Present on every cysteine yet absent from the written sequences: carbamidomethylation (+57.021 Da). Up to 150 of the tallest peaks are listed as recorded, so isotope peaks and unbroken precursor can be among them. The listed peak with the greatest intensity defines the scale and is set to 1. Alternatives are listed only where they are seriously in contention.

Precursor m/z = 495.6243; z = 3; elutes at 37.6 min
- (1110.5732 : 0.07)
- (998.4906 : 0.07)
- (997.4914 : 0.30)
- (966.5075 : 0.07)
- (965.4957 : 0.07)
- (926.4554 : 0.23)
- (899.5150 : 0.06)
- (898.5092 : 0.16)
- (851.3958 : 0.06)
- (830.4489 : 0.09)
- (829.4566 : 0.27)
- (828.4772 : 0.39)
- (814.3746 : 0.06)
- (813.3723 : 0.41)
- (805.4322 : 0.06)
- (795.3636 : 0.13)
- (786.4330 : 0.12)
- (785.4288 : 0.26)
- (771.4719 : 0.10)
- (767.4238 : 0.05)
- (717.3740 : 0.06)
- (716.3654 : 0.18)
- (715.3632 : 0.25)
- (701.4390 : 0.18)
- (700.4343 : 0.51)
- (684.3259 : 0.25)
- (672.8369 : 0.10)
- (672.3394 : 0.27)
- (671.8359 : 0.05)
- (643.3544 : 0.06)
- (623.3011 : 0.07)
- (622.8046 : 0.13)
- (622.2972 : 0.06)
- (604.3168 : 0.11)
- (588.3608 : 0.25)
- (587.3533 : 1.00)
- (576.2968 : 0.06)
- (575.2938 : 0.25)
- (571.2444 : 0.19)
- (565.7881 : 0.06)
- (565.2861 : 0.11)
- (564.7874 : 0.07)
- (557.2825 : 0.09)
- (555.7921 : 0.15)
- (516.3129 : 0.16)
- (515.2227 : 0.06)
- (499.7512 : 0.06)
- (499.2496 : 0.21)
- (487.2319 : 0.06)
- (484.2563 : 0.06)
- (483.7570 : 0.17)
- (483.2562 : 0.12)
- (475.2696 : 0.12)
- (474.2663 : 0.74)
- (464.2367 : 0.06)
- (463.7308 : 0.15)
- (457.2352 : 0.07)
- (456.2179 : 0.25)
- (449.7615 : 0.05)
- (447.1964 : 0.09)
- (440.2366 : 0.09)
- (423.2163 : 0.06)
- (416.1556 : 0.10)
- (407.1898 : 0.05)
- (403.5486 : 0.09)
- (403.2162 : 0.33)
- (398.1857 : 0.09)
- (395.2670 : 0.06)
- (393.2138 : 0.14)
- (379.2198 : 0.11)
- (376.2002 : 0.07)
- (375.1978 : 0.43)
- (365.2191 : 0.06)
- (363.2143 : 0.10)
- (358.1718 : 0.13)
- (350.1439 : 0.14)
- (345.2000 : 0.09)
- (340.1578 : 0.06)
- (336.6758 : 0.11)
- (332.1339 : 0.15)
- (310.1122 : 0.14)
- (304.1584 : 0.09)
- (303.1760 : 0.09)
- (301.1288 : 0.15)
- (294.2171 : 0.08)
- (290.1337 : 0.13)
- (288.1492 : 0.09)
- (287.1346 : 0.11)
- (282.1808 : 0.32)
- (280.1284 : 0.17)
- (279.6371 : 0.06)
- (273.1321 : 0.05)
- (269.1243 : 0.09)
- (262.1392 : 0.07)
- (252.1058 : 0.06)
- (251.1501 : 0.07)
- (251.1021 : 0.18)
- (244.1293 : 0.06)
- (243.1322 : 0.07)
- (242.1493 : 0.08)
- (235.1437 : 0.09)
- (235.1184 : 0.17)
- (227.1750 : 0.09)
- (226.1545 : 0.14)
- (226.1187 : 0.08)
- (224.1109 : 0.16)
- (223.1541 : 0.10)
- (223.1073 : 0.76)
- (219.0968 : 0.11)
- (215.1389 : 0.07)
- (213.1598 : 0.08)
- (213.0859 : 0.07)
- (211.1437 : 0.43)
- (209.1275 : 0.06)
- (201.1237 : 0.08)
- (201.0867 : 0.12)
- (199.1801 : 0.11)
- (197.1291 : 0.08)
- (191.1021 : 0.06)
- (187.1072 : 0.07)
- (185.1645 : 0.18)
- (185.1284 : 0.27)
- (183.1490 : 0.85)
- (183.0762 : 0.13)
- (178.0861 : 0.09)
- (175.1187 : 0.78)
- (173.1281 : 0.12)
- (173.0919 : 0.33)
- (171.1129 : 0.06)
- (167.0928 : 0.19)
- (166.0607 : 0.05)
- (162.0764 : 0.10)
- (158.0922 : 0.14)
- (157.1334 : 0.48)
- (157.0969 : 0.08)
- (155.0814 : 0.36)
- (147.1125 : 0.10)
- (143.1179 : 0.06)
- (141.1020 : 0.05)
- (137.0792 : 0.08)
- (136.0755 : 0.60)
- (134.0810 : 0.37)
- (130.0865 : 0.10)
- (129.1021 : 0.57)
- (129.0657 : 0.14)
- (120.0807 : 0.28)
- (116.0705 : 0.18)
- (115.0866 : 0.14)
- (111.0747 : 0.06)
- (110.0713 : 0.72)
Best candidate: KPHPDPLLLVAER
P(correct): 99%
Backbone bonds with an ion: 10 of 12; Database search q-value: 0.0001; Source protein: Phosphoglycolate phosphatase (gph, P58422); Position in protein: 167-179; Taxon: Escherichia coli; Residues whose order the peaks leave open: K1-P2, P4-D5
Labelled peaks: 110.0713 immonium H, 111.0747 immonium H iso1, 158.0922 y1-NH3, 175.1187 y1, 209.1275 b2-NH3, 226.1545 b2, 279.6371 b5-NH3 2+, 287.1346 y2-NH3, 288.1492 b5 2+, 304.1584 y2, 336.6758 b6 2+, 345.2000 b3-H2O, 350.1439 HPD internal, 358.1718 y3-NH3, 363.2143 b3, 375.1978 y3, 376.2002 y3 iso1, 393.2138 b7 2+, 447.1964 PHPD internal, 449.7615 b8 2+, 457.2352 y4-NH3, 474.2663 y4, 475.2696 y4 iso1, 557.2825 b5-H2O, 575.2938 b5, 576.2968 b5 iso1, 587.3533 y5, 588.3608 y5 iso1, 672.3394 b6, 700.4343 y6, 701.4390 y6 iso1, 767.4238 b7-H2O, 785.4288 b7, 786.4330 b7 iso1, 898.5092 b8, 899.5150 b8 iso1

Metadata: The sample originates from Escherichia coli. Enzyme: trypsin. Spectra from Q Exactive, fragmentation method HCD.